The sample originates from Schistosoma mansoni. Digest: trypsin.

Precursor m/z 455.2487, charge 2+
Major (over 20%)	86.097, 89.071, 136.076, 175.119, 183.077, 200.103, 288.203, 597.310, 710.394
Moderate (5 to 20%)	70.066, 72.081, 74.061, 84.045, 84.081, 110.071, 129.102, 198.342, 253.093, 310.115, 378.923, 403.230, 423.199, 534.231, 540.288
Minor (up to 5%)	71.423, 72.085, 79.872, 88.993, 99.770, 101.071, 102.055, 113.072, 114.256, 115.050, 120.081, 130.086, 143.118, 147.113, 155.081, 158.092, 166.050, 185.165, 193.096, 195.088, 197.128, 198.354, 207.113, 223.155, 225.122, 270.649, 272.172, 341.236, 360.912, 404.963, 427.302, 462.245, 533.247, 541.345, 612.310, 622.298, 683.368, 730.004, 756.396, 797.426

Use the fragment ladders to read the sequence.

Precursor m/z = 455.2487, charge = 2+, neutral mass = 908.483 Da.

y ions: C-terminus first, starting mass water plus a proton (19.018):
y1 175.119: +156.101 = R
y2 288.203: +113.084 = L/I
y3 403.230: +115.027 = D
y4 540.288: +137.058 = H
y5 597.310: +57.022 = G
y6 710.394: +113.084 = L/I
MH+ minus the last y ion: 199.10 = a gap, perhaps A + Q

The b ions, taken from the N-terminus, build up from a proton (1.007):
b2 200.103: +199.096 = a gap, perhaps A + Q
b(n) 622.298: +422.195 = a gap, left open
Step from the final b ion to the whole peptide (MH+ - H2O): 269.18 = a gap, perhaps L/I + R

Combined: [199.096 Da]LGHDLR. These steps give only the mass of each gap. Mass does not tell L from I, so L stands for either.

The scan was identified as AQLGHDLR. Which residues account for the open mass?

199.096 = AQ (calculated 199.096)
Total: 908.483 Da calculated, 908.483 Da from the precursor.

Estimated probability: 0.99
Assignments: imm Q-17 84.045, imm L/I 86.097, imm Q 101.071, imm H 110.071, y1-17 158.092, y1 175.119, b2-17 183.077, internal GH 195.088, b2 200.103, internal HD 253.093, y4^2+ 270.649, y2 288.203, internal GHD 310.115, y3 403.230, internal LGHD 423.199, y4 540.288, y5 597.310, b6 622.298, y6 710.394